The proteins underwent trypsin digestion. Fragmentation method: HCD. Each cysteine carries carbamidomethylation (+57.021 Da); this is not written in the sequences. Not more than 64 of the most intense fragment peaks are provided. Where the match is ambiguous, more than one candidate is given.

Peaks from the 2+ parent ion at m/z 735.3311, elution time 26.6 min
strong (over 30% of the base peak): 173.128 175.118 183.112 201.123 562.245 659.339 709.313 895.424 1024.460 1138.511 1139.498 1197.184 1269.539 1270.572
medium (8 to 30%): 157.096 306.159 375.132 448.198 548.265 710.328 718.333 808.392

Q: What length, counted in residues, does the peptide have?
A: Residues: 13.

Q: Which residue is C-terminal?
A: The residue is lysine (K).

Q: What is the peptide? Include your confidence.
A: VTMNESVFNEGDK (confident)

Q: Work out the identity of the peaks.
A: 895.424: y8, 709.313: y6, 201.123: b2, 1138.511: y10, 562.245: y5, 173.128: a2, 1269.539: y11, 1024.460: y9, 183.112: b2-H2O, 375.132: int MNE, 808.392: y7, 448.198: y4